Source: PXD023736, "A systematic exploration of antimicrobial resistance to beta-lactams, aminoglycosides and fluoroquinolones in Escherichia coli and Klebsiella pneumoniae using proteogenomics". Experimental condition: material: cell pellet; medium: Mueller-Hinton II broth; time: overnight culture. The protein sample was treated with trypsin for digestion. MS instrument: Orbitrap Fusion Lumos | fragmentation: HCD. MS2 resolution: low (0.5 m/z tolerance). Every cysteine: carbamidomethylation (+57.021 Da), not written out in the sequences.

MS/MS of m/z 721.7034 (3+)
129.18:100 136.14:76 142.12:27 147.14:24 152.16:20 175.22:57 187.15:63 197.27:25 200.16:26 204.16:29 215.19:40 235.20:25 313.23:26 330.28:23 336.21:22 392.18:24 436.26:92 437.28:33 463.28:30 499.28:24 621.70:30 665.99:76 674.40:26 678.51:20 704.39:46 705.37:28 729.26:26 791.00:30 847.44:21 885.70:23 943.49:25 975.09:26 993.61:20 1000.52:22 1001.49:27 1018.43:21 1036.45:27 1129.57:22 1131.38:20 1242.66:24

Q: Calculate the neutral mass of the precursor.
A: With 1.00728 as the proton mass, (m/z − 1.00728) × 3 = 2162.088 Da.

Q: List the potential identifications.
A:
  LTDDDM(ox)TIIEGKRDQLVGK	near certain

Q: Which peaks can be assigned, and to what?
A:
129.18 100 y1-H2O
136.14 76 ?
142.12 27 ?
147.14 24 y1
152.16 20 y3²⁺
175.22 57 ?
187.15 63 a2
197.27 25 b2-H2O
200.16 26 ?
204.16 29 y2
215.19 40 b2
235.20 25 ?
313.23 26 ?
330.28 23 b3
336.21 22 ?
392.18 24 ?
436.26 92 ?
437.28 33 ?
463.28 30 ?
499.28 24 ?
621.70 30 ?
665.99 76 b12-H2O²⁺
674.40 26 ?
678.51 20 y12²⁺
704.39 46 ?
705.37 28 ?
729.26 26 y13²⁺
791.00 30 ?
847.44 21 ?
885.70 23 ?
943.49 25 y8
975.09 26 y17²⁺
993.61 20 ?
1000.52 22 y9
1001.49 27 ?
1018.43 21 ?
1036.45 27 ?
1129.57 22 y10
1131.38 20 ?
1242.66 24 y11